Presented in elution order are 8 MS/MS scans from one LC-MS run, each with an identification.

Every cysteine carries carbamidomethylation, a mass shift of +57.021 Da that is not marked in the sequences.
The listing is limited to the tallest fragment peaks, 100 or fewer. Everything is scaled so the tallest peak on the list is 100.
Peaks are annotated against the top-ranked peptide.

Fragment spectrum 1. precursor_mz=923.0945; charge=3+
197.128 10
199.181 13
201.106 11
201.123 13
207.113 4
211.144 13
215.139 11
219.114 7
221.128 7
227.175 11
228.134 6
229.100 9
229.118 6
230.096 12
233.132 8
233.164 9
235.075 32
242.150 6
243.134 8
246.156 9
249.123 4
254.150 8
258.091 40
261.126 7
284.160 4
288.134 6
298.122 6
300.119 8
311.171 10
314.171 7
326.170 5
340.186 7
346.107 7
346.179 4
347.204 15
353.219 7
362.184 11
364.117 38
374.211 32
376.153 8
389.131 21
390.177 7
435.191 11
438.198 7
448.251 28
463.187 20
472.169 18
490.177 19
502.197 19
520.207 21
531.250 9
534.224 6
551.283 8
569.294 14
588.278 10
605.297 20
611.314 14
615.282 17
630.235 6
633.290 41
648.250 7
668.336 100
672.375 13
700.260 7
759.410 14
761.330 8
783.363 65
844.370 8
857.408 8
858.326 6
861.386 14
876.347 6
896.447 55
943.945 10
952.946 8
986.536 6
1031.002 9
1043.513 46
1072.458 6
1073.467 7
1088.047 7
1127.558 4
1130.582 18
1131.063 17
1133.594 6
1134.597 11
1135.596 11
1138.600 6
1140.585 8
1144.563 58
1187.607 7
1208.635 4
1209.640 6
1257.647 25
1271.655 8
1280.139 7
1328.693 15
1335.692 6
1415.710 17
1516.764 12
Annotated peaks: {"246.156": "y2 +AR", "347.204": "y3 +T", "448.251": "y4 +T", "611.314": "y5 +Y", "668.336": "y6 +G", "783.363": "y7 +D", "896.447": "y8 +L", "1043.513": "y9 +F", "1144.563": "y10 +T", "1257.647": "y11 +L", "1328.693": "y12 +A", "1415.710": "y13 +S", "1516.764": "y14 +T", "952.946": "y17²⁺ +PCM", "235.075": "b2 +SM[Oxidation]", "364.117": "b3 +E", "463.187": "b4 +V", "520.207": "b5 +G", "633.290": "b6 +I", "861.386": "b8 +PM", "943.945": "y17-H2O²⁺", "300.119": "b3-CH4SO", "346.107": "b3-H2O", "502.197": "b5-H2O", "569.294": "b6-CH4SO", "615.282": "b6-H2O", "435.191": "a4", "605.297": "a6", "197.128": "int. LT-H2O", "201.106": "int. PM-CO", "201.123": "int. EV-CO", "211.144": "int. IP", "215.139": "int. LT", "221.128": "int. TF-CO", "229.100": "int. PM", "229.118": "int. EV", "230.096": "int. PC-CO", "249.123": "int. TF", "258.091": "int. PC", "376.153": "int. M[Oxidation]EV", "389.131": "int. MPC", "490.177": "int. PCMT", "648.250": "int. PCMTSA"}
Ranked matches:
1. SM[Oxidation]EVGIPMPCMTSALTFLDGYTTAR isolated at M+2 (0.99)
Source protein: 6-phosphogluconate dehydrogenase, decarboxylating (gnd, B6ERV5)

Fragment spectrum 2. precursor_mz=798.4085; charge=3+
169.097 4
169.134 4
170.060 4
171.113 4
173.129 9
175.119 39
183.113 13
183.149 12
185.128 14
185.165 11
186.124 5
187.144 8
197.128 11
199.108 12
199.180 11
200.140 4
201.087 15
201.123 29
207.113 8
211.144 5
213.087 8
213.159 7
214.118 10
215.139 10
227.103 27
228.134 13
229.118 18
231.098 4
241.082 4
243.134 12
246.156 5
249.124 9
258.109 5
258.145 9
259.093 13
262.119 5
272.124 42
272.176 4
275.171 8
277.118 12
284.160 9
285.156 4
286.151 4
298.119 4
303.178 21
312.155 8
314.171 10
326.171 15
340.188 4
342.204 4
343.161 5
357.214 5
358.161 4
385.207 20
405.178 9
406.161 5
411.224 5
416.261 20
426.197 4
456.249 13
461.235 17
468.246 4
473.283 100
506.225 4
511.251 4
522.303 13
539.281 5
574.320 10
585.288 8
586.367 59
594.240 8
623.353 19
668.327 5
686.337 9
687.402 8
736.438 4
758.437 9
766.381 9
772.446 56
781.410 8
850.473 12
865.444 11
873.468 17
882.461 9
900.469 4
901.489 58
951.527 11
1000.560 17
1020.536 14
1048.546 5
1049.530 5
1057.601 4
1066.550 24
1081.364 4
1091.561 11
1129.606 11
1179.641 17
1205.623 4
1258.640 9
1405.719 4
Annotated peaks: {"175.119": "y1 +R", "246.156": "y2 +A", "303.178": "y3 +G", "416.261": "y4 +L", "473.283": "y5 +G", "586.367": "y6 +I", "772.446": "y7 +W", "901.489": "y8 +E", "1000.560": "y9 +V", "1129.606": "y10 +E", "1258.640": "y11 +E", "1405.719": "y12 +F", "272.124": "b3 +AAE", "385.207": "b4 +L", "456.249": "b5 +A", "585.288": "b6 +E", "686.337": "b7 +T", "900.469": "b9 +LT", "286.151": "y3-NH3", "668.327": "b7-H2O", "781.410": "b8-H2O", "882.461": "b9-H2O", "357.214": "a4", "171.113": "int. IG", "185.128": "int. LA", "187.144": "int. TL-CO", "197.128": "int. TL-H2O", "201.087": "int. AE", "201.123": "int. EV-CO", "213.087": "int. ET-H2O", "215.139": "int. TL", "228.134": "int. GLG", "229.118": "int. EV", "231.098": "int. ET", "241.082": "int. EE-H2O", "243.134": "int. EL", "249.124": "int. FE-CO", "259.093": "int. EE", "277.118": "int. FE", "314.171": "int. AEL", "358.161": "int. EEV", "406.161": "int. FEE"}
Ranked matches:
1. AAELAETLTSFEEVEWIGLGAR isolated at M+1 (0.99)
Source protein: aminomethyltransferase (VSAL_II0496, B6ERB8)

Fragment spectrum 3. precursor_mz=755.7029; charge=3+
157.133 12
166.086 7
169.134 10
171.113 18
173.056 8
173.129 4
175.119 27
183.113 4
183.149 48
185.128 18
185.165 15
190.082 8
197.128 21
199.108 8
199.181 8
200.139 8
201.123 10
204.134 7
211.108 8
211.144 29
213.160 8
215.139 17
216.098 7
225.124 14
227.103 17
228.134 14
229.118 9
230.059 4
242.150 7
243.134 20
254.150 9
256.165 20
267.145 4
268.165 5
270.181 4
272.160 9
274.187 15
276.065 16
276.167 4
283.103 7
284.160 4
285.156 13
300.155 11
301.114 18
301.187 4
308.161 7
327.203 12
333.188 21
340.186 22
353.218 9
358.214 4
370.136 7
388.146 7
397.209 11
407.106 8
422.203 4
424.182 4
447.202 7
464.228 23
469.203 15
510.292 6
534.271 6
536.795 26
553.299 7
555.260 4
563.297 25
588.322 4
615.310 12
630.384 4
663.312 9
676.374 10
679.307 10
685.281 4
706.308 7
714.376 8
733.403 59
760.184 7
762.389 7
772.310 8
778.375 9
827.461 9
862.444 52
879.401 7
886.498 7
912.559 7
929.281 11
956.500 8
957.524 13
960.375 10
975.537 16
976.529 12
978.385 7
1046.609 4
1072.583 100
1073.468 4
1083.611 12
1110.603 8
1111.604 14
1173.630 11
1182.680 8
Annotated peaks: {"175.119": "y1 +R", "276.167": "y2 +T", "333.188": "y3 +G", "464.228": "y4 +M", "563.297": "y5 +V", "676.374": "y6 +L", "733.403": "y7 +G", "862.444": "y8 +E", "975.537": "y9 +L", "1072.583": "y10 +P", "536.795": "y10²⁺", "1173.630": "y11 +T", "173.056": "b2 +N[Deamidated]G", "301.114": "b3 +Q", "388.146": "b4 +S", "978.385": "b10", "447.202": "y4-NH3", "957.524": "y9-H2O", "283.103": "b3-H2O", "370.136": "b4-H2O", "469.203": "b5-H2O", "685.281": "b7-H2O", "772.310": "b8-H2O", "960.375": "b10-H2O", "254.150": "int. GLT-H2O", "270.181": "int. GLV", "272.160": "int. GLT", "300.155": "int. LEG", "340.186": "int. PLE", "397.209": "int. PLEG", "510.292": "int. PLEGL"}
Ranked matches:
1. N[Deamidated]GQSVDTSMGLTPLEGLVMGTR isolated at M+1 (0.90)
Source protein: Acetate kinase (ackA, B6EI59)

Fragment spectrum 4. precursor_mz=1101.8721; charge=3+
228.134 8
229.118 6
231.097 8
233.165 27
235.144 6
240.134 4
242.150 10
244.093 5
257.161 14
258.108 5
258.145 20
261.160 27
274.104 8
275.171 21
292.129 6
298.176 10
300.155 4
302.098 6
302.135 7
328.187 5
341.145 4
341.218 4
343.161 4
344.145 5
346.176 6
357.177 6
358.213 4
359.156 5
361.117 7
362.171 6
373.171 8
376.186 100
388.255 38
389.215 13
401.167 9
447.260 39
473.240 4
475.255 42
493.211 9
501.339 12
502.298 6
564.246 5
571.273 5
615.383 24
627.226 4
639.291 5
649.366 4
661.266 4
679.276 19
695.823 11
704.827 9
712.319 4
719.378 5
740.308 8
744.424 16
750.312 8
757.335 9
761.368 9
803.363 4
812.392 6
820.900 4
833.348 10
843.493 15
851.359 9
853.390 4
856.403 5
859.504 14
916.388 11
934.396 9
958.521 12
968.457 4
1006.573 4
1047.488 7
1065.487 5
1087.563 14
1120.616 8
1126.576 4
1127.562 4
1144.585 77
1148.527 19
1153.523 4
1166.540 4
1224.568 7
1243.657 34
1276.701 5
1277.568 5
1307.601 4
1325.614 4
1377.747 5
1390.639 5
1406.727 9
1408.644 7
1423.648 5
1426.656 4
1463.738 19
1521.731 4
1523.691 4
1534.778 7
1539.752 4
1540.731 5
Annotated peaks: {"389.215": "y4", "502.298": "y5 +I", "649.366": "y6 +F", "859.504": "y8 +PL", "1006.573": "y9 +F", "1120.616": "y10 +N", "1276.701": "y12 +GV", "1377.747": "y13 +T", "274.104": "b3 +TGD", "373.171": "b4 +V"}
Ranked matches:
1. TGDVTGVDFALGM[Oxidation]SESDNLTGVNFPLFIGANK isolated at M+1 (0.85)
2. something unlisted (0.15)
Source protein: Exported protein (VSAL_I2450, B6EK80)

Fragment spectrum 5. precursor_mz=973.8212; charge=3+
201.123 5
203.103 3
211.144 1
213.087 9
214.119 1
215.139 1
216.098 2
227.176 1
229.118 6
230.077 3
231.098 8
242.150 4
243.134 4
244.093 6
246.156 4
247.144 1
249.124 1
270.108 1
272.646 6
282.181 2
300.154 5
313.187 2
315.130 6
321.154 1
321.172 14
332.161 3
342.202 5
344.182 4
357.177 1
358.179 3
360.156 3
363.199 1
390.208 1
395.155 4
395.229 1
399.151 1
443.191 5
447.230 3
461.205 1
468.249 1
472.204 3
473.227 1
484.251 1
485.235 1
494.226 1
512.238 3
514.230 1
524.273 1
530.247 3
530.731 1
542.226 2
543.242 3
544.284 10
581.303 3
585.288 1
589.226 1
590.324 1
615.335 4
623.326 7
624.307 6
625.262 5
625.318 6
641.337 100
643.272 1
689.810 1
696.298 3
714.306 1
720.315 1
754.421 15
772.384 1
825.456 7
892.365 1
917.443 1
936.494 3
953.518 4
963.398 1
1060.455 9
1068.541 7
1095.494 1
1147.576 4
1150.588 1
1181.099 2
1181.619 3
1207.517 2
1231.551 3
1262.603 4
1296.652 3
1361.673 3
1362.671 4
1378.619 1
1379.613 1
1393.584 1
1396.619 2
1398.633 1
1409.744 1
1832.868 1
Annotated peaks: {"390.208": "y3 +SQR", "447.230": "y4 +G", "544.284": "y5 +P", "272.646": "y5²⁺", "641.337": "y6 +P", "321.172": "y6²⁺", "754.421": "y7 +L", "825.456": "y8 +A", "953.518": "y9 +Q", "1068.541": "y10 +D", "1181.619": "y11 +I", "1296.652": "y12 +D", "1409.744": "y13 +L", "231.098": "b2 +TE", "344.182": "b3 +L", "473.227": "b4 +E", "530.247": "b5 +G", "1396.619": "b12", "623.326": "y6-H2O", "624.307": "y6-NH3", "936.494": "y9-NH3", "213.087": "b2-H2O", "512.238": "b5-H2O", "625.318": "b6-H2O", "772.384": "b7-H2O", "1231.551": "b11-H2O", "1378.619": "b12-H2O", "1379.613": "b12-NH3", "203.103": "a2", "201.123": "int. LD-CO", "211.144": "int. LP", "215.139": "int. EL-CO", "216.098": "int. SQ", "227.176": "int. LL", "229.118": "int. LD", "230.077": "int. ND", "243.134": "int. EL", "244.093": "int. DQ", "249.124": "int. TF", "282.181": "int. ALP", "300.154": "int. LEG", "313.187": "int. QAL", "315.130": "int. DQA", "342.202": "int. LLD", "357.177": "int. IDQ", "472.204": "int. DIDQ"}
Ranked matches:
1. TELEGIFNDETFLLDIDQALPPGSQR isolated at M+1 (0.99)
Source protein: Formyltetrahydrofolate deformylase (purU, B6EI15)

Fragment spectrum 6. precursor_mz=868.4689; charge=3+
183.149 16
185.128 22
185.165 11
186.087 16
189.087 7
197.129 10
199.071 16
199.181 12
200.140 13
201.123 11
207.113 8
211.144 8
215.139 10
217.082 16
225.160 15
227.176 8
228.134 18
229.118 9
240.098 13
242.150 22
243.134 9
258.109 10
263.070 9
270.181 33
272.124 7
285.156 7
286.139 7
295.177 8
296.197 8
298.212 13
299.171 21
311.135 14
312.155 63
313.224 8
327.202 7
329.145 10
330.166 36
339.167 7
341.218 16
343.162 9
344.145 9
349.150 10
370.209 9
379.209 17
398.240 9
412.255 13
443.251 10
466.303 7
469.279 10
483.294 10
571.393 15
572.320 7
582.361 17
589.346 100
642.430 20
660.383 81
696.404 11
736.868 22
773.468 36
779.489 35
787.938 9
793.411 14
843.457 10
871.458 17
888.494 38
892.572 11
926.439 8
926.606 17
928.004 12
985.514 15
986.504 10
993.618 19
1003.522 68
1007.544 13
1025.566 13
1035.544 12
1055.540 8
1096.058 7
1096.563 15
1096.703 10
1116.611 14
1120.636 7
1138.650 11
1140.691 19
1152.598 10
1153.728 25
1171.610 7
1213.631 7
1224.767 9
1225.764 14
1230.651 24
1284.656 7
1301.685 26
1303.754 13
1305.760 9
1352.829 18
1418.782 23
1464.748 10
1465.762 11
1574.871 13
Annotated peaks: {"379.209": "y3 +GFR", "589.346": "y5 +PL", "295.177": "y5²⁺", "660.383": "y6 +A", "773.468": "y7 +I", "888.494": "y8 +D", "1003.522": "y9 +D", "1116.611": "y10 +L", "1230.651": "y11 +N", "1464.748": "y13 +YA", "185.128": "b2 +AL", "298.212": "b3 +L", "483.294": "b5 +QG", "582.361": "b6 +V", "696.404": "b8 +GG", "1025.566": "b11 +LDT", "1138.650": "b12 +L", "572.320": "y5-NH3", "985.514": "y9-H2O", "986.504": "y9-NH3", "1213.631": "y11-NH3", "1284.656": "y12-NH3", "1007.544": "b11-H2O", "1120.636": "b12-H2O", "228.134": "int. GGL", "285.156": "int. QGV", "286.139": "int. GLD", "299.171": "int. LQG", "312.155": "int. LDT-H2O", "327.202": "int. VGGL", "330.166": "int. LDT", "343.162": "int. NLD", "344.145": "int. LDD", "349.150": "int. YAN", "398.240": "int. LQGV", "412.255": "int. LLQG", "443.251": "int. LDTL", "1465.762": "y13 M+1"}
Ranked matches:
1. ALLQGVGGLDTLYANLDDIAPLGFR isolated at M+1 (0.99)
Source protein: DNA polymerase I (polA, B6EPK8)

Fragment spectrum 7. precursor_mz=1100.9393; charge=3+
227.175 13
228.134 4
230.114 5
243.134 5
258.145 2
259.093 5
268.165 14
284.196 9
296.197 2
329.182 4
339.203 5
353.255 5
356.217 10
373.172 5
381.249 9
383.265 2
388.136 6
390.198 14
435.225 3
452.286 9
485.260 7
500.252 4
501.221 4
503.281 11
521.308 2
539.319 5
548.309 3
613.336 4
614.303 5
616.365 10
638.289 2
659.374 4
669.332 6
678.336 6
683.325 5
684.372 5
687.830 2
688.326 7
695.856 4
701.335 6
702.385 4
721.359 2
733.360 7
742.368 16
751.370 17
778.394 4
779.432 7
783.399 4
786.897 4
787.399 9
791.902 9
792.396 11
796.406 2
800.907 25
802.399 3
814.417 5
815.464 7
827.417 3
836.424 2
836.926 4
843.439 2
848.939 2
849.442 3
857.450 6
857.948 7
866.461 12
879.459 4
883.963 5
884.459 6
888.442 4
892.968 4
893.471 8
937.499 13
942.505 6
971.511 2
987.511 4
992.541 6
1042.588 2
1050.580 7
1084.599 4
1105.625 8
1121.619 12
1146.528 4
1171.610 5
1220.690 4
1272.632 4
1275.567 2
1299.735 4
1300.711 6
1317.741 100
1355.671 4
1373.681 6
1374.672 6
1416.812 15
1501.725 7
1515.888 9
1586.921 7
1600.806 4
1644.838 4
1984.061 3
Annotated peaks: {"390.198": "y3 +NEK", "503.281": "y4 +L", "616.365": "y5 +L", "779.432": "y6 +Y", "866.461": "y7 +S", "937.499": "y8 +A", "1050.580": "y9 +I", "1121.619": "y10 +A", "1220.690": "y11 +V", "1317.741": "y12 +P", "659.374": "y12²⁺", "1416.812": "y13 +V", "1515.888": "y14 +V", "1586.921": "y15 +A", "227.175": "b2 +LI", "356.217": "b3 +E", "485.260": "b4 +E", "614.303": "b5 +E", "701.335": "b6 +S", "814.417": "b7 +L", "942.505": "b8 +K", "1272.632": "b11 +DNT", "1373.681": "b12 +T", "1501.725": "b13 +Q", "751.370": "b13²⁺", "1600.806": "b14 +V", "800.907": "b14²⁺", "857.450": "b15²⁺ +L", "892.968": "b16²⁺ +A", "258.145": "y2-H2O", "373.172": "y3-NH3", "849.442": "y7-NH3", "1299.735": "y12-H2O", "1300.711": "y12-NH3", "683.325": "b6-H2O", "796.406": "b7-H2O", "1355.671": "b12-H2O", "678.336": "b12-H2O²⁺", "742.368": "b13-H2O²⁺", "791.902": "b14-H2O²⁺", "792.396": "b14-NH3²⁺", "848.939": "b15-NH3²⁺", "883.963": "b16-H2O²⁺", "884.459": "b16-NH3²⁺", "228.134": "int. QV", "230.114": "int. TQ", "243.134": "int. IE", "259.093": "int. EE", "268.165": "int. PVA", "284.196": "int. VLA", "296.197": "int. VVP", "329.182": "int. TQV", "381.249": "int. PVAI", "383.265": "int. VLAV", "388.136": "int. EEE", "435.225": "int. IASY", "452.286": "int. PVAIA", "501.221": "int. IEEE", "539.319": "int. PVAIAS", "857.948": "b15²⁺ M+1", "893.471": "b16²⁺ M+1"}
Ranked matches:
1. LIEEESLKDNTTQVLAVVPVAIASYLLNEK isolated at M+1 (0.99)
Source protein: Ribonuclease E (rne, B6EIZ2)

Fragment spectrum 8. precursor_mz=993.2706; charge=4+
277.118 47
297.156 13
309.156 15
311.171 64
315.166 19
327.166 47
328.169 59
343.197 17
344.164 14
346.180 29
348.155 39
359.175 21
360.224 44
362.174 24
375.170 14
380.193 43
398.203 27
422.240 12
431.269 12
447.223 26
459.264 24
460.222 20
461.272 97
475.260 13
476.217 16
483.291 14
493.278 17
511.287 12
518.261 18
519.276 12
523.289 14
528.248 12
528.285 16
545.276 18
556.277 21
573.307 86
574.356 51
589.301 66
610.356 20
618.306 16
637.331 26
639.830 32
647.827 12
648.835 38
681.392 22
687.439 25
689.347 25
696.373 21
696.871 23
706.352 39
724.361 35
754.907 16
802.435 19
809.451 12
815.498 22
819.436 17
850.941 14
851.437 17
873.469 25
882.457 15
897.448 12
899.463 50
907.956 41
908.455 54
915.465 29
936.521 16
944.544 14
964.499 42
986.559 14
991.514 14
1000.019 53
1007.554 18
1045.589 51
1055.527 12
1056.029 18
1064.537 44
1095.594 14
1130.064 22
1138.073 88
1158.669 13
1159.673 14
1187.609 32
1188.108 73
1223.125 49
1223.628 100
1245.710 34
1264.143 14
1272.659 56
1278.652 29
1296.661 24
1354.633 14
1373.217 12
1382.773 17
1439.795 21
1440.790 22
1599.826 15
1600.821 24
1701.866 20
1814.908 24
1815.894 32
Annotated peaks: {"360.224": "y3 +NVK", "461.272": "y4 +T", "574.356": "y5 +L", "687.439": "y6 +L", "815.498": "y7 +Q", "944.544": "y8 +E", "1045.589": "y9 +T", "1158.669": "y10 +I", "1245.710": "y11 +S", "1382.773": "y12 +H", "1439.795": "y13 +G", "1599.826": "y14 +C", "850.941": "y15²⁺ +T", "1814.908": "y16 +N", "907.956": "y16²⁺", "964.499": "y17²⁺ +I", "1000.019": "y18²⁺ +A", "1064.537": "y19²⁺ +E", "1138.073": "y20²⁺ +F", "1187.609": "y21²⁺ +V", "1223.125": "y22²⁺ +A", "1272.659": "y23²⁺ +V", "362.174": "b3 +ITM[Oxidation]", "475.260": "b4 +L", "589.301": "b5 +N", "915.465": "b8 +PQT", "343.197": "y3-NH3", "1055.527": "y19-H2O²⁺", "1056.029": "y19-NH3²⁺", "1264.143": "y23-NH3²⁺", "344.164": "b3-H2O", "897.448": "b8-H2O", "297.156": "int. NSI-H2O", "309.156": "int. PQT-H2O", "311.171": "int. PVN", "315.166": "int. NSI", "327.166": "int. PQT", "348.155": "int. FEA", "375.170": "int. M[Oxidation]LN", "398.203": "int. PVNS", "447.223": "int. AVFE", "476.217": "int. TM[Oxidation]LN", "511.287": "int. PVNSI", "523.289": "int. PQTPV", "610.356": "int. PVNSIV", "637.331": "int. PQTPVN", "851.437": "y15²⁺ M+1", "908.455": "y16²⁺ M+1", "1159.673": "y10 M+1", "1188.108": "y21²⁺ M+1", "1223.628": "y22²⁺ M+1", "1440.790": "y13 M+1", "1600.821": "y14 M+1"}
Ranked matches:
1. ITM[Oxidation]LNPQTPVNSIVAVFEAINTCGHSITEQLLTNVK isolated at M+1 (0.95)
Source protein: L-2,4-diaminobutyrate decarboxylase (VSAL_I0134, B6EP92)

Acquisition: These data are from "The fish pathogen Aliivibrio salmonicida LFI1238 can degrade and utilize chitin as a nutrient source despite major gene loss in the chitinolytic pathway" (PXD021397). Sample organism: Aliivibrio salmonicida LFI1238. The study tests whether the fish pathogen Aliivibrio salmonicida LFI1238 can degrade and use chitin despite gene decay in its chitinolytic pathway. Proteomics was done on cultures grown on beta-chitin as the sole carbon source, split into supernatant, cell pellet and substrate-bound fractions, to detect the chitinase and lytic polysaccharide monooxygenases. Conditions of this sample: strain: LFI1238; medium: minimal medium with 1% beta-chitin as sole carbon source; time: mid-exponential phase. Protease used: trypsin. Precursors were fragmented using HCD; instrument: Q Exactive.